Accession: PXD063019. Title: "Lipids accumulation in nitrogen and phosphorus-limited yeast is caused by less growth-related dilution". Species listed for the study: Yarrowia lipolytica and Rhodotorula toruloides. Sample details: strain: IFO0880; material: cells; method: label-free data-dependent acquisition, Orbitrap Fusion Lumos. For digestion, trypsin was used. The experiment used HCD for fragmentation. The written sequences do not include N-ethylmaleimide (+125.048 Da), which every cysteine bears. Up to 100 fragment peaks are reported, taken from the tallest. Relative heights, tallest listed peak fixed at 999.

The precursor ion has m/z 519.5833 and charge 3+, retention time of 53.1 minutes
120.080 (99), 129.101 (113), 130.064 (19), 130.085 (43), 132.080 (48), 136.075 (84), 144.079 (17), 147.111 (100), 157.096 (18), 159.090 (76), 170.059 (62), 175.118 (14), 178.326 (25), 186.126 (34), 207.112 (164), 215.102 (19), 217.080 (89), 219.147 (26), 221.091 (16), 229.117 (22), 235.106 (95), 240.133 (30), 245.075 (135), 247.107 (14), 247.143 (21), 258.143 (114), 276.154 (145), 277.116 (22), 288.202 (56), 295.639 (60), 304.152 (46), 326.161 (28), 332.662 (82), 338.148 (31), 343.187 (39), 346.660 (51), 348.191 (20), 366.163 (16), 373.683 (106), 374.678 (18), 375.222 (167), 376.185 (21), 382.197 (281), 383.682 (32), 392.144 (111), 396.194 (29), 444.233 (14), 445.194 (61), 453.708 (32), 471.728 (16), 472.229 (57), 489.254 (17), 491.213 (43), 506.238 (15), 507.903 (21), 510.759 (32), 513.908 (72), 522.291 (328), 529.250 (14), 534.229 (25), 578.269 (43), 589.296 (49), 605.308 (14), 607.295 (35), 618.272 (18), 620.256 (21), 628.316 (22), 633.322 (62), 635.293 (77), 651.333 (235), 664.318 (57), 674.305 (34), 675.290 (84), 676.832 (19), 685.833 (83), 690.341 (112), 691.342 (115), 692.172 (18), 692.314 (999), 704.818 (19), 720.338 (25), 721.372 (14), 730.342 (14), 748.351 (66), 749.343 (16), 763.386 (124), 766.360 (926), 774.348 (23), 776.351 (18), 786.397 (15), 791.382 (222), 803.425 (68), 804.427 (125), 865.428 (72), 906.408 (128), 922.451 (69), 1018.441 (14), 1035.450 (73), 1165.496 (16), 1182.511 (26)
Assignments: 147.111 (y1), 276.154 (y2), 375.222 (y3), 522.291 (y4), 651.333 (y5), 766.360 (y6), 383.682 (y6^2), 865.428 (y7), 922.451 (y8), 685.833 (y11^2), 343.187 (b2), 472.229 (b3), 635.293 (b4), 692.314 (b5), 346.660 (b5^2), 791.382 (b6), 396.194 (b6^2), 906.408 (b7), 453.708 (b7^2), 1035.450 (b8), 1182.511 (b9), 129.101 (y1-H2O), 130.085 (y1-NH3), 258.143 (y2-H2O), 633.322 (y5-H2O), 748.351 (y6-H2O), 374.678 (y6-H2O^2), 676.832 (y11-H2O^2), 326.161 (b2-NH3), 674.305 (b5-H2O), 675.290 (b5-NH3), 338.148 (b5-NH3^2), 774.348 (b6-NH3), 445.194 (b7-NH3^2), 1165.496 (b9-NH3), 444.233 (a3), 607.295 (a4), 664.318 (a5), 763.386 (a6), 513.908 (parent-NH3^3), 157.096 (int. GV), 215.102 (int. VD), 217.080 (int. DE-CO), 219.147 (int. FV-CO), 221.091 (int. YG), 229.117 (int. VE), 245.075 (int. DE), 247.143 (int. FV), 277.116 (int. EF), 376.185 (int. EFV), 392.144 (int. DEF), 491.213 (int. VDEF), 506.238 (int. REYG), 120.080 (immonium F), 136.075 (immonium Y), 159.090 (immonium W)
Proposed sequence: WREYGVDEFVEK
Posterior probability: 0.99
PTMs: none
Monoisotopic mass: 1555.7307 Da
Mass error: -1.7 ppm
Explained intensity: 74%
Backbone bonds with an ion: 11 of 11
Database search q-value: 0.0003
Measured neutral mass: 1555.728 Da
Order taken from the database: none